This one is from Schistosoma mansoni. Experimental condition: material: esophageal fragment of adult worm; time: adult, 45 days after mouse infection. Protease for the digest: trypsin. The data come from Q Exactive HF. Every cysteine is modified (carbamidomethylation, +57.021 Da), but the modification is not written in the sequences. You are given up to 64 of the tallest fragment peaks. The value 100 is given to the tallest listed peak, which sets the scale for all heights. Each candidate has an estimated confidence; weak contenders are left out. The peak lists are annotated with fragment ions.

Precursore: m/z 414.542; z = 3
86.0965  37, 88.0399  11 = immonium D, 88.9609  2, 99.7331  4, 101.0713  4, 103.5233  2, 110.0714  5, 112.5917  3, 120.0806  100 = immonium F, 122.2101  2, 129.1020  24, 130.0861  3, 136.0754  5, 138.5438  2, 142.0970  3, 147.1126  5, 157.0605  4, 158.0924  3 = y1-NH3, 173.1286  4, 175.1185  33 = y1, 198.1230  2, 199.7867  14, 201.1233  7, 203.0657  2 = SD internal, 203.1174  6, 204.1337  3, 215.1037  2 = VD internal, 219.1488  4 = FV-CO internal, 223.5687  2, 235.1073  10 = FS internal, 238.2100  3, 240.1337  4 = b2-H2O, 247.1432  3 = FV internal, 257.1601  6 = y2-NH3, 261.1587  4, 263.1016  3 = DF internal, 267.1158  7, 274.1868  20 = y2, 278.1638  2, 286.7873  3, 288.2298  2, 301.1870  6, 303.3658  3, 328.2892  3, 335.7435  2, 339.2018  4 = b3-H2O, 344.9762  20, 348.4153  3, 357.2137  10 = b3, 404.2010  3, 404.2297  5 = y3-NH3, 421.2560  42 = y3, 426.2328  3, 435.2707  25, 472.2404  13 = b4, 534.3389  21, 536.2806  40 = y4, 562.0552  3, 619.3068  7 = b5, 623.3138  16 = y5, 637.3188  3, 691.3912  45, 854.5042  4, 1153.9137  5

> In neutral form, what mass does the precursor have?
1240.604 Da, i.e. (m/z − 1.00728) × 3.

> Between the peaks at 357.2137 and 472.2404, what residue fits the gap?
Gap: 115.0267 | Match: aspartate (D) | Residue mass: 115.0269

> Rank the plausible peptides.
KEVDFSDFVR, very strong, 99%

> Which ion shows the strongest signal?
mz=120.0806; ion=immonium F; description=the immonium ion of phenylalanine